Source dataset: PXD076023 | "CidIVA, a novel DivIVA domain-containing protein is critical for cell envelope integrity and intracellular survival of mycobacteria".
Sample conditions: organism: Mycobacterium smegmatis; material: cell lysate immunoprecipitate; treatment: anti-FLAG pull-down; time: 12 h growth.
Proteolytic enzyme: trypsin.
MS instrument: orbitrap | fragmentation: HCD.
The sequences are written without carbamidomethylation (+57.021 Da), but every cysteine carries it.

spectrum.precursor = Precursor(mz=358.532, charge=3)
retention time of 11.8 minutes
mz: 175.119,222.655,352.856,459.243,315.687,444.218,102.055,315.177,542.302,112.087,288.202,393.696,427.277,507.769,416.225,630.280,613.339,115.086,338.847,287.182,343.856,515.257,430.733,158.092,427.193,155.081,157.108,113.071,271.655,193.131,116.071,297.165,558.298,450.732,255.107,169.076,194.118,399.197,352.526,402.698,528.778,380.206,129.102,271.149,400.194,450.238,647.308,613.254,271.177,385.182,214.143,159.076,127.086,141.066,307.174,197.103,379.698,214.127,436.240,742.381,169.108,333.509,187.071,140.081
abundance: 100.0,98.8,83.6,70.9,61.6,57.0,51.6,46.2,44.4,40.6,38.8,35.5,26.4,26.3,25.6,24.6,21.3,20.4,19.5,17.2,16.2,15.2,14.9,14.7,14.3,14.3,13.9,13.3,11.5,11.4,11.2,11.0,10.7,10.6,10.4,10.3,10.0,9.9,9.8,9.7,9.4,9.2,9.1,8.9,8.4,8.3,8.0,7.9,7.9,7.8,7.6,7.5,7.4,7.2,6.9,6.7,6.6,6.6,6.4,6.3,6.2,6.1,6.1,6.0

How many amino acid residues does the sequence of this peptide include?
Length: 9 residues.

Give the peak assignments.
- y1, 175.119
- y2, 288.202
- y3++, 222.655
- y5++, 315.687
- y6++, 380.206
- y7++, 430.733
- y8++, 459.243
- b2, 214.127
- b3, 315.177
- b3++, 158.092
- b4, 444.218
- b5, 515.257
- b6, 630.280
- b7++, 393.696
- b8++, 450.238
- y1-H2O, 157.108
- y2-NH3, 271.177
- y3-NH3, 427.277
- y3-NH3++, 214.143
- y4-NH3, 542.302
- y4-NH3++, 271.655
- y5-NH3, 613.339
- y5-NH3++, 307.174
- y6-NH3, 742.381
- y8-NH3++, 450.732
- b2-NH3, 197.103
- b3-H2O, 297.165
- b4-NH3, 427.193
- b6-NH3, 613.254
- b7-NH3++, 385.182
- a3, 287.182
- a4, 416.225
- precursor-H2O+++, 352.526
- precursor-NH3+++, 352.856
- internal GT-H2O, 141.066
- internal GT, 159.076
- internal AD, 187.071
- imm. E, 102.055
- imm. R-NH3, 112.087

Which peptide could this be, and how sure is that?
RGTEADRIR
Estimated confidence: 99%

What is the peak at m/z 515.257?
You are looking at b5 at m/z 515.257, which corresponds to the first 5 residues (RGTEA), charge 1+.